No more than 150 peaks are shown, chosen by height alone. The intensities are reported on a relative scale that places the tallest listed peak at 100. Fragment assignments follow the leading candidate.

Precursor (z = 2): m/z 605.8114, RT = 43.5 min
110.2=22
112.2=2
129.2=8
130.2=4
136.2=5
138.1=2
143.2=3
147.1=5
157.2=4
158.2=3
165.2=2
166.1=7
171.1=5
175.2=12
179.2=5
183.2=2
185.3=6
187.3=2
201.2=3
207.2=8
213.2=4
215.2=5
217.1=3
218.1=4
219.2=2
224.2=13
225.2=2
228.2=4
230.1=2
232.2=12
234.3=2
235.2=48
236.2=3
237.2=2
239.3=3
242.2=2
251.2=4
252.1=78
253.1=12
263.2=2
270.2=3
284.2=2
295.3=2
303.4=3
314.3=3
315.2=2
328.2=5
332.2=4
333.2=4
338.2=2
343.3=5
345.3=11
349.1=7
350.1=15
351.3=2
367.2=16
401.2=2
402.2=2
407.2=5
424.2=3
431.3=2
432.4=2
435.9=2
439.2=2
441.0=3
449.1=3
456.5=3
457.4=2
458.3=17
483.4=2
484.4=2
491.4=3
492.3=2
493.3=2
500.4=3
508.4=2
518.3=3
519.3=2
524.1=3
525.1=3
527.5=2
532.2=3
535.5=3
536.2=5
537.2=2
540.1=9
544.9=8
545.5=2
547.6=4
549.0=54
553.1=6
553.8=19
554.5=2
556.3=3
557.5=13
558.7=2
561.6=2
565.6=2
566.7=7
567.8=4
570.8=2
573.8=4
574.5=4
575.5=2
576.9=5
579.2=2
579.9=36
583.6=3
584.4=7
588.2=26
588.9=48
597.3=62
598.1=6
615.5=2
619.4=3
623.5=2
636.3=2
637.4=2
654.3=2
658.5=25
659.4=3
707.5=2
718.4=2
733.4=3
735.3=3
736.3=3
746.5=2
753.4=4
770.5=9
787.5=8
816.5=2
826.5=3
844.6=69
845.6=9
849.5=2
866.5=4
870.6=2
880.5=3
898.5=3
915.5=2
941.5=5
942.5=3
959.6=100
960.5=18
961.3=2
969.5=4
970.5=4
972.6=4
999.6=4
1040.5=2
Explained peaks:
ion	m/z
y1	175.2
y2	232.2
y3	345.3
y4	458.3
y5	557.5
y6	658.5
y7	787.5
y8	844.6
y9	959.6
y10++	549.0
b2	252.1
b3	367.2
b4	424.2
b6	654.3
b7	753.4
b8	866.5
y1-H2O	157.2
y2-NH3	215.2
y7-NH3	770.5
y8-H2O	826.5
y9-H2O	941.5
y10-H2O++	540.1
b2-NH3	235.2
b3-NH3	350.1
b4-NH3	407.2
b5-NH3	536.2
b6-H2O	636.3
b7-NH3	736.3
b8-NH3	849.5
a2	224.2
prec-H2O++	597.3
immonium H	110.2
b3-NH3 iso1	351.3
b5-NH3 iso1	537.2
y6 iso1	659.4
y8 iso1	845.6
y9 iso1	960.5
First choice: NHDGETVLLGR (confident)
Molecular formula: C50H83N17O18
Mass error: -1.6 ppm
Explained intensity: 58%
Backbone bonds with an ion: 10 of 10
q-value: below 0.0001
Observed mass: 1209.608 Da

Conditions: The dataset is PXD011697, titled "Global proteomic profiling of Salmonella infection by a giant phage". The sample: organism: Salmonella enterica serovar Typhimurium; material: cells; medium: M9CA medium with glucose. Enzyme used for proteolysis: trypsin. Data acquired on Orbitrap Fusion Lumos. Fragments were measured at unit resolution, so match them within 0.5 m/z.